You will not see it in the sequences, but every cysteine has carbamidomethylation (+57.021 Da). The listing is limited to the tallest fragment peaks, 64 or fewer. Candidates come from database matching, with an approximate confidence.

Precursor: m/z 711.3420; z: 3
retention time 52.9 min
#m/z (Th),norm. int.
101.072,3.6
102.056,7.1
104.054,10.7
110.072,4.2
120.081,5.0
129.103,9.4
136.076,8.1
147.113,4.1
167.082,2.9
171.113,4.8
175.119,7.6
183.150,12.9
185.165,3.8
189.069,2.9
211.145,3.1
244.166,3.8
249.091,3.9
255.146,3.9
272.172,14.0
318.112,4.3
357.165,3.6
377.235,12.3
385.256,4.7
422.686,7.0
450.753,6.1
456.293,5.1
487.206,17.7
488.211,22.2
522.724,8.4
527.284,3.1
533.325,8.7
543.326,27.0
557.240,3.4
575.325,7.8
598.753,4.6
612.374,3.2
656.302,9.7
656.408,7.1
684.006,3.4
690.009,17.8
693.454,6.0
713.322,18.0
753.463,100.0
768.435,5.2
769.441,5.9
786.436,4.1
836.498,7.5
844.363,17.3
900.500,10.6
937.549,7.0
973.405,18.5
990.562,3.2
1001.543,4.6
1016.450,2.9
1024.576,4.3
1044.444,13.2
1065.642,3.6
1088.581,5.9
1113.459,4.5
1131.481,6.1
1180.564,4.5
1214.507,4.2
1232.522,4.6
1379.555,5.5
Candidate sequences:
1) SREDPAGMEASTM(ox)PISALPR	high, 99%
Formula: C87H146N26O32S2 | Calculated mass: 2131.0038 Da | Mass error: +0.2 ppm | Share of listed intensity explained: 80% | Protein: SH2 domain-containing protein 3A (SH2D3A, Q9BRG2) | Species: Homo sapiens | Precursor neutral mass: 2131.004 Da | Order not fixed by the main ion series: S1-D4, P5-A6
Explained peaks:
  102.056 imm. E
  104.054 imm. M
  175.119 y1
  183.150 int(PI-28)
  189.069 int(GM)
  211.145 int(PI)
  249.091 int(TM(ox))
  255.146 y2-17
  272.172 y2
  318.112 int(GME)
  357.165 b7(2+)
  377.235 y7(2+)
  385.256 y3
  422.686 b8(2+)
  450.753 y8(2+)
  456.293 y4
  487.206 b9(2+)
  488.211 b4
  522.724 b10(2+)
  543.326 y5
  557.240 b11-18(2+)
  656.302 b6
  656.408 y6
  690.009 p-64(3+)
  713.322 b7
  753.463 y7
  836.498 y8-64
  844.363 b8
  900.500 y8
  937.549 y9-64
  973.405 b9
  1001.543 y9
  1016.450 a10
  1024.576 y10-64
  1044.444 b10
  1088.581 y10
  1113.459 b11-18
  1131.481 b11
  1214.507 b12-18
  1232.522 b12
  1379.555 b13

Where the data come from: This one is from Homo sapiens. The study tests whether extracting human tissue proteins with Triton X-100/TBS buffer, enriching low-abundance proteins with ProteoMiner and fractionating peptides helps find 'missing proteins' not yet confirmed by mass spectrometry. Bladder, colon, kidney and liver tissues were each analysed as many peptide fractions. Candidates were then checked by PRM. The sample: material: bladder tissue; method: LC-MS/MS, Q Exactive HF. Enzymatic digestion was performed using trypsin. Fragmented by HCD.